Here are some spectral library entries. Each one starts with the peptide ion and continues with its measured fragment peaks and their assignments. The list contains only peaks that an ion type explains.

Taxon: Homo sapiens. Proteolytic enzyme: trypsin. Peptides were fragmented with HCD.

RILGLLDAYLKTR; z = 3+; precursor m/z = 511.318
- 136.077	45 Y immonium
- 175.120	9 y1
- 207.115	7 int AY-CO
- 229.121	7 int LD
- 235.109	5 int AY
- 259.177	7 y4(2+)
- 276.169	17 y2
- 340.711	20 y5(2+)
- 376.230	47 y6(2+)
- 391.253	7 b7(2+)
- 404.264	60 y3
- 433.744	17 y7(2+)
- 440.300	34 b4
- 505.650	14 parent-NH3(3+)
- 517.349	82 y4
- 525.393	20 a5
- 553.386	100 b5
- 666.476	8 b6
- 680.416	58 y5
- 751.456	35 y6
- 781.500	89 b7
- 852.537	45 b8
- 866.476	41 y7
- 1015.610	16 b9
Confidence: firm, 99%

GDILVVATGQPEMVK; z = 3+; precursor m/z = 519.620
- 101.072	16 Q immonium
- 129.103	13 y1-H2O
- 130.087	13 y1-NH3
- 143.119	10 int VA-CO
- 145.062	9 a2
- 145.098	11 int AT-CO
- 147.114	23 y1
- 159.077	8 int TG
- 171.114	12 int VA
- 171.150	33 int VV-CO
- 173.057	16 b2
- 173.093	19 int AT
- 185.166	32 int LV-CO
- 186.088	15 int GQ
- 199.109	8 int PE-CO
- 199.145	20 int VV
- 199.181	14 int IL-CO
- 213.161	33 int LV
- 227.104	34 int PE
- 227.176	22 int IL
- 246.182	13 y2
- 258.146	11 a3
- 270.182	6 int VVA
- 272.161	4 int VAT
- 286.141	59 b3
- 302.163	23 y5(2+)
- 312.229	7 int LVV
- 326.245	9 int ILV
- 358.143	30 int PEM
- 371.231	9 a4
- 377.224	18 y3
- 399.225	21 b4
- 471.742	8 y9-H2O(2+)
- 498.294	14 b5
- 506.267	7 y4
- 521.276	7 y10-H2O(2+)
- 603.320	100 y5
- 714.355	9 y6-NH3
- 788.401	22 y7
- 889.448	16 y8
- 942.474	6 y9-H2O
- 960.487	18 y9
- 1059.553	6 y10
Confidence: firm, 99%

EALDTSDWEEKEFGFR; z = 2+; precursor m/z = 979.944
- 173.092	9 a2
- 175.119	18 y1
- 183.077	9 b2-H2O
- 201.087	17 b2
- 217.082	11 int DT
- 229.119	7 int LD
- 296.161	11 b3-H2O
- 312.156	3 int LDT-H2O
- 314.171	3 b3
- 322.188	5 y2
- 330.166	5 int LDT
- 379.209	34 y3
- 411.187	12 b4-H2O
- 419.141	6 int DTSD
- 429.198	9 b4
- 509.248	3 y4-NH3
- 512.236	32 b5-H2O
- 526.278	83 y4
- 530.248	9 b5
- 599.267	7 b6-H2O
- 614.292	7 y9(2+)
- 617.279	6 b6
- 655.321	46 y5
- 714.295	10 b7-H2O
- 732.307	20 b7
- 765.846	31 y12(2+)
- 783.418	52 y6
- 823.355	10 y13(2+)
- 879.913	11 y14(2+)
- 894.448	3 y7-H2O
- 900.381	8 b8-H2O
- 912.462	33 y7
- 915.424	5 y15(2+)
- 918.384	6 b8
- 970.938	74 parent-H2O(2+)
- 971.440	100 parent-NH3(2+)
- 1024.487	3 y8-NH3
- 1029.416	6 b9-H2O
- 1041.496	32 y8
- 1047.434	3 b9
- 1158.469	3 b10-H2O
- 1176.483	7 b10
- 1227.582	56 y9
- 1304.570	3 b11
- 1342.611	22 y10
- 1415.615	9 b12-H2O
- 1429.638	24 y11
- 1530.688	8 y12
Confidence: firm, 99%

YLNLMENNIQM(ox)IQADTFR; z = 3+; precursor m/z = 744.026
- 120.080	5 F immonium
- 136.076	52 Y immonium
- 175.119	14 y1
- 200.139	13 int LN-CO
- 228.135	27 int LN
- 242.150	9 int IQ
- 249.160	63 a2
- 277.155	31 b2
- 391.196	48 b3
- 423.235	35 y3
- 504.282	12 b4
- 538.263	30 y4
- 554.270	16 y9-H2O(2+)
- 609.299	75 y5
- 719.343	9 y6-H2O
- 720.329	32 y6-NH3
- 737.361	100 y6
- 850.441	56 y7
- 933.480	31 y8-CH4SO
- 975.432	14 b8-NH3
- 992.457	13 b8
- 997.477	42 y8
- 1061.534	28 y9-CH4SO
- 1105.531	12 b9
- 1125.540	50 y9
Confidence: firm, 99%